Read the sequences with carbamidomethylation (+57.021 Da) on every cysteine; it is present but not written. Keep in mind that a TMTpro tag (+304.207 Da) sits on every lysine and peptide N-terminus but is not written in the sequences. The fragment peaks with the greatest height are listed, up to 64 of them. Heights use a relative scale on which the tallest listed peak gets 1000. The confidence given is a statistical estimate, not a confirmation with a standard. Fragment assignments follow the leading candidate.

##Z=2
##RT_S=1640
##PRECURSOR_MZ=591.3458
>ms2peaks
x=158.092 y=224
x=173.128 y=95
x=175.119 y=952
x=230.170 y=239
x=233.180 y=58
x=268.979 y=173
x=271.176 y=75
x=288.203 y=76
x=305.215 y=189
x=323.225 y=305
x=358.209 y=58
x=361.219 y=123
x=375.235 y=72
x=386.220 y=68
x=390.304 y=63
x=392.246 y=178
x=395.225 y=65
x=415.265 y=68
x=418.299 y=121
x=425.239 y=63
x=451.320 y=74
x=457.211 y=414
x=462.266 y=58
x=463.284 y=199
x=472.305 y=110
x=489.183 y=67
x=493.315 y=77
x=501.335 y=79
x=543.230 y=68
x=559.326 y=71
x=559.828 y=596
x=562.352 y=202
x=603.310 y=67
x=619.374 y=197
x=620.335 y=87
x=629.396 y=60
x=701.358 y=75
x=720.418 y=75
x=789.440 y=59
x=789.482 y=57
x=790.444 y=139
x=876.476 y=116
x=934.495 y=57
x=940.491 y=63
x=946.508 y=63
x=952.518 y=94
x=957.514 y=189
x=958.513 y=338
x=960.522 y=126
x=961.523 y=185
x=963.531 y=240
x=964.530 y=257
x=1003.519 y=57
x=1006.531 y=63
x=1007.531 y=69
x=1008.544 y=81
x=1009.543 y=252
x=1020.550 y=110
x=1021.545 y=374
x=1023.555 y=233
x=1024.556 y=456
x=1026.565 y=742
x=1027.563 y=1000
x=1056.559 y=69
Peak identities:
mz,ion
175.119,y1 +R
288.203,y2 +L
375.235,y3 +S
462.266,y4 +S
620.335,y6 +GT
790.444,y8 +AV
392.246,b1 +S
463.284,b2 +A
562.352,b3 +V
619.374,b4 +G
720.418,b5 +T
158.092,y1-NH3
271.176,y2-NH3
358.209,y3-NH3
603.310,y6-NH3
789.440,b6-H2O
876.476,b7-H2O
305.215,intact tag
Potential peptides:
  SAVGTSSLR: 99%
PTMs: only the fixed ones | Chemical formula: C43[13C]7H89N13[15N]2O17 | Theoretical neutral mass: 1180.6736 Da | Precursor error: +2.9 ppm | Intensity explained: 27% | Bond coverage: 8 of 8 | Protein: Porphobilinogen deaminase (Hmbs, P22907) | Order not shown by the fragments: none

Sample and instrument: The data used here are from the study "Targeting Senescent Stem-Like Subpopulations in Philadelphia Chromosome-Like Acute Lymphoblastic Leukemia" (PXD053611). Origin (species): Mus musculus. Protein cleavage by trypsin. Acquisition: HCD on Q Exactive HF.